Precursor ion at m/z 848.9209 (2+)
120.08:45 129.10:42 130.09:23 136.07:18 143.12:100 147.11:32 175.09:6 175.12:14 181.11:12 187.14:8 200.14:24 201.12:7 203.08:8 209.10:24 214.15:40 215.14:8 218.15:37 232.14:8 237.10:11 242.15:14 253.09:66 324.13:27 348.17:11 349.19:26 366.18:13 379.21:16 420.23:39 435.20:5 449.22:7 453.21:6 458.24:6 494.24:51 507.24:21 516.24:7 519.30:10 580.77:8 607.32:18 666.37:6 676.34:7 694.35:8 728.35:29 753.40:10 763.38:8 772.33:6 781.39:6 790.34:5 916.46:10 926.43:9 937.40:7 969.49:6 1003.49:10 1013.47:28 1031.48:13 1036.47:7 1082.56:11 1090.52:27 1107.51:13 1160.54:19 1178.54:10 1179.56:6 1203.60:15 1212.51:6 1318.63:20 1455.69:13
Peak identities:
120.08,imm. F
129.10,y(1)-18
130.09,y(1)-17
136.07,imm. Y
143.12,a(1)
147.11,y(1)
175.09,internal AM-28
181.11,internal AH-28
200.14,y(2)-18
201.12,y(2)-17
203.08,internal AM
209.10,internal AH
214.15,a(2)
218.15,y(2)
242.15,b(2)
253.09,internal HD
324.13,internal AHD
349.19,y(3)
366.18,internal HDI
379.21,b(3)
420.23,y(4)
449.22,internal FVAM
453.21,internal HDIS
494.24,b(4)
507.24,b(9)-18(2+)
516.24,b(9)(2+)
519.30,y(5)
580.77,b(10)-18(2+)
607.32,b(5)
666.37,y(6)
676.34,b(6)-18
694.35,b(6)
728.35,y(13)(2+)
753.40,y(7)
763.38,b(7)-18
781.39,b(7)
916.46,y(8)
926.43,b(8)-18
1003.49,y(9)
1013.47,b(9)-18
1031.48,b(9)
1090.52,y(10)
1160.54,b(10)-18
1178.54,b(10)
1203.60,y(11)
1318.63,y(12)
1455.69,y(13)
Assignment: (+57.02)-IAHDISSYSFVAMAK [likely]
Precursor neutral mass: 1695.827 Da

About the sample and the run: Sample source (organism): Escherichia coli. Protease for the digest: trypsin. Acquisition details: instrument Q Exactive, fragmentation HCD.